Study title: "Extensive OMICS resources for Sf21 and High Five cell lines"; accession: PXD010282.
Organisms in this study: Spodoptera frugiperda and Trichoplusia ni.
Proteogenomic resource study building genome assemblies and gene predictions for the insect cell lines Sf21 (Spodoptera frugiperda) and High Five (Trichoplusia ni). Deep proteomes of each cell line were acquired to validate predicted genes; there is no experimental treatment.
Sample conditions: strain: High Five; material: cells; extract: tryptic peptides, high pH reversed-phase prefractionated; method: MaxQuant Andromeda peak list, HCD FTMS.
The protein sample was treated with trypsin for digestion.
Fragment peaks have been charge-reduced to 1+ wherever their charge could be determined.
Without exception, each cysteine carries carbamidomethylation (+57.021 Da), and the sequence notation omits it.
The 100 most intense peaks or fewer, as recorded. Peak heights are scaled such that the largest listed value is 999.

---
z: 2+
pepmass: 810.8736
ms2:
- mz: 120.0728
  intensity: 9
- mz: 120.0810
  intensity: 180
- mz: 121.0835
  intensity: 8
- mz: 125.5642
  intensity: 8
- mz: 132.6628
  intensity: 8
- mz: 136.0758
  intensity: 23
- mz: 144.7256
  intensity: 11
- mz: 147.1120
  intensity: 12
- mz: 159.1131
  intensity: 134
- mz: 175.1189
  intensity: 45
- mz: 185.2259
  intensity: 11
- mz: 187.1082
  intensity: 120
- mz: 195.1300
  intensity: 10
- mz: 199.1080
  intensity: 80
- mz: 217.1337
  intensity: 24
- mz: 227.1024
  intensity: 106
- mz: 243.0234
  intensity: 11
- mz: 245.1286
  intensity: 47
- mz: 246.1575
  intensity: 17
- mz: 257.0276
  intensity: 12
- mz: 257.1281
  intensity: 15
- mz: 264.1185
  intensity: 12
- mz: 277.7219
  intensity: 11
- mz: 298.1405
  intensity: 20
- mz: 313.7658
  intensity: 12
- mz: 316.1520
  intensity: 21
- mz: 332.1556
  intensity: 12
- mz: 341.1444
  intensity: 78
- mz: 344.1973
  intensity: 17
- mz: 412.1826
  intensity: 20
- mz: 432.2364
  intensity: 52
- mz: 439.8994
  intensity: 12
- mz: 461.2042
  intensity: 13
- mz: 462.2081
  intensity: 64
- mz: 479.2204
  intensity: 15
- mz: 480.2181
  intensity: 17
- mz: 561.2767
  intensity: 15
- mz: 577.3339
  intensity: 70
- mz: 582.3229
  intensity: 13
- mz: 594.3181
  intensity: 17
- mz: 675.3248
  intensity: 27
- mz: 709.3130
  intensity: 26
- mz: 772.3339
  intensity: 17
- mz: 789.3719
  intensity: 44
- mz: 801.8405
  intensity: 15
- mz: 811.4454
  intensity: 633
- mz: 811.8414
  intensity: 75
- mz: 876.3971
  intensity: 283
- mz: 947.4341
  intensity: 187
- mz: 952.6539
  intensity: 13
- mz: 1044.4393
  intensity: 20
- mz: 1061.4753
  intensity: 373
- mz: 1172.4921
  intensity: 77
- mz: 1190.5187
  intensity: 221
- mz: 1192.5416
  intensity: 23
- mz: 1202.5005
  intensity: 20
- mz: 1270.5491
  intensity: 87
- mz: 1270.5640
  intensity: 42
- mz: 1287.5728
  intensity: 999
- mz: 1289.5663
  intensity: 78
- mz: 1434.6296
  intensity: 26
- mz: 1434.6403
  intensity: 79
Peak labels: 175.12 = y1, 246.16 = y2, 432.24 = y3, 561.28 = y4, 675.32 = y5, 789.37 = y6, 876.40 = y7, 947.43 = y8, 1061.48 = y9, 1190.52 = y10, 1287.57 = y11, 1434.64 = y12, 187.11 = b2, 772.33 = y6-NH3, 1270.55 = y11-NH3, 709.31 = y12-NH3(2+), 1172.49 = b11-NH3, 159.11 = a2, 199.11 = int(PE-CO), 217.13 = int(FP-CO), 227.10 = int(PE), 245.13 = int(FP), 341.14 = int(PEN), 344.20 = int(VFP), 412.18 = int(PENA), 120.08 = Imm-F, 121.08 = Imm-F isotope
Assignment: SVFPENASNNEWAR
ID confidence: firm, 99%
Calculated mass: 1619.7328 Da; Precursor mass error: -0.1 ppm; Intensity explained: 71%; Residues the ladder does not order: S1-V2